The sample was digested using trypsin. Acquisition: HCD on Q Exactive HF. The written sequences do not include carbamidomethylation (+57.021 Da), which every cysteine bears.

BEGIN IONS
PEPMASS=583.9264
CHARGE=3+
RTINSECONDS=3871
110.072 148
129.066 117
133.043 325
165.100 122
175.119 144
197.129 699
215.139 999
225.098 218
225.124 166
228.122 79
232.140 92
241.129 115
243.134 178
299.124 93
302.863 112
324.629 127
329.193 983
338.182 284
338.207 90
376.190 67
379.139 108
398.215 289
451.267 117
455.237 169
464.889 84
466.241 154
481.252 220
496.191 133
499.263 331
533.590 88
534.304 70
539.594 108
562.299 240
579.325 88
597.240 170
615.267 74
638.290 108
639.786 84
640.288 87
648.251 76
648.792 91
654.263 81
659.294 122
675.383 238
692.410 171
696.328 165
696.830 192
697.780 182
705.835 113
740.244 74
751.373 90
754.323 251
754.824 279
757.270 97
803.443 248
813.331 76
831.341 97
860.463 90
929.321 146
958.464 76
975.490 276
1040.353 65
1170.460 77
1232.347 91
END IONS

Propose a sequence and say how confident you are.
  EILSHLQGDCTS(+79.97)PGR [0.99]

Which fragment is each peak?
  110.072 Imm-H
  133.043 Imm-C(cam)
  165.100 y(3)^2
  175.119 y(1)
  215.139 a(2)
  225.098 internal SH
  225.124 b(2)-18
  232.140 y(2)
  243.134 b(2)
  299.124 y(5)^2
  329.193 y(3)
  338.182 internal LSH
  338.207 b(3)-18
  379.139 y(6)^2
  398.215 y(4)-98
  451.267 internal ILSH
  466.241 internal SHLQ
  496.191 y(4)
  499.263 y(5)-98
  562.299 b(5)-18
  597.240 y(5)
  648.792 y(12)-98^2
  654.263 y(11)^2
  659.294 y(6)-98
  675.383 b(6)-18
  697.780 y(12)^2
  740.244 y(6)-17
  754.323 y(13)^2
  754.824 y(13)^2 M+1
  757.270 y(6)
  803.443 b(7)-18
  831.341 y(8)-98
  860.463 b(8)-18
  929.321 y(8)
  975.490 b(9)-18
  1040.353 y(9)-17
  1170.460 y(10)

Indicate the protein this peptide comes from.
Sialidase-3 (NEU3, Q9UQ49), residues 406 to 420.